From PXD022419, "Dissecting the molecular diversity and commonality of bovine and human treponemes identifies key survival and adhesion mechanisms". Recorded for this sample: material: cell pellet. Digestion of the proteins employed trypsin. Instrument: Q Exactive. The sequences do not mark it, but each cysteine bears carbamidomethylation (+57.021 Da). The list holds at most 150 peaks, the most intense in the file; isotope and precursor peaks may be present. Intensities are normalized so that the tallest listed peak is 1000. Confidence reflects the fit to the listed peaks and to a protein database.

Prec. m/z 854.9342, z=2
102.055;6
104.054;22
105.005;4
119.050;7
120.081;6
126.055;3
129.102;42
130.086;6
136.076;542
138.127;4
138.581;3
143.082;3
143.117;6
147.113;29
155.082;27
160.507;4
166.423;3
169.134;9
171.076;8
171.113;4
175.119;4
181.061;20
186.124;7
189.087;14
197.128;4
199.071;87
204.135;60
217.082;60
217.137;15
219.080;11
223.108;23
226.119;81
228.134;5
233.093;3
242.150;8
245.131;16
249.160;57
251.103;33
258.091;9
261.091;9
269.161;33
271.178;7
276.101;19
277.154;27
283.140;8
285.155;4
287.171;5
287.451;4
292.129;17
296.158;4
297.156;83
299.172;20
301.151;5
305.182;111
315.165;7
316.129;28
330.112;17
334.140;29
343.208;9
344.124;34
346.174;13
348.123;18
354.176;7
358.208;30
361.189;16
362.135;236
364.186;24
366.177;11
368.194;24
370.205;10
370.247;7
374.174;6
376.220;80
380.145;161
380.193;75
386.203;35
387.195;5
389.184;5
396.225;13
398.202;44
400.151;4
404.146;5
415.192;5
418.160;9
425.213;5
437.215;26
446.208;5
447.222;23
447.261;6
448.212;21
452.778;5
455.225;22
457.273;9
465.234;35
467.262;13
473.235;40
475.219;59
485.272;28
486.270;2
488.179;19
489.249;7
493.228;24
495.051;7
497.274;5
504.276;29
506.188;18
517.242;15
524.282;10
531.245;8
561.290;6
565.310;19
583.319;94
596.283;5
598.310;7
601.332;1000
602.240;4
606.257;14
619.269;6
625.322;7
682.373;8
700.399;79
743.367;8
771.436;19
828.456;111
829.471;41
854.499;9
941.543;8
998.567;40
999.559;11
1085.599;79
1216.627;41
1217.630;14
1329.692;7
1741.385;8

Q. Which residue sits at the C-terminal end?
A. Lysine, written K.

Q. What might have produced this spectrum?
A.
  ESYIMSGIGAVPGAATGK [99%]

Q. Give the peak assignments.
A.
102.06 a1+
104.05 imm. M
129.10 y1-H2O+
130.09 y1-NH3+
136.08 imm. Y
143.08 internal AA
143.12 internal GI-CO
147.11 y1+
155.08 internal PG
169.13 internal VP-CO
171.11 internal GI
186.12 y2-H2O+
189.09 a2+
197.13 internal VP
199.07 b2-H2O+
204.14 y2+
217.08 b2+
217.14 internal IM-CO
219.08 internal MS
223.11 internal SY-CO
226.12 internal PGA
228.13 internal GIG
233.09 internal SY-H2O
242.15 internal IGA
245.13 internal IM
249.16 internal YI-CO
251.10 internal SY
258.09 internal MSG-H2O
276.10 internal MSG
277.15 internal YI
287.17 y3-H2O+
297.16 internal PGAA
299.17 internal GIGA
301.15 internal GAAT
305.18 y3+
315.17 internal SGIG
346.17 internal SYI-H2O
358.21 y4-H2O+
362.14 b3-H2O+
364.19 internal SYI
376.22 y4+
380.15 b3+
389.18 internal IMSG
398.20 internal PGAAT
447.26 y5+
455.23 internal PGAATG
465.23 a4+
475.22 b4-H2O+
493.23 b4+
504.28 y6+
583.32 y7-H2O+
601.33 y7+
606.26 b5-H2O+
700.40 y8+
771.44 y9+
828.46 y10+
941.54 y11+
998.57 y12+
1085.60 y13+
1216.63 y14+
1217.63 y14+ M+1

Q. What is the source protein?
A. Pyruvate, phosphate dikinase (ppdK, A0A0B7GVS2, Treponema phagedenis), residues 405 to 422.

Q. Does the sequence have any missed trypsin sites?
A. Missed sites: 0.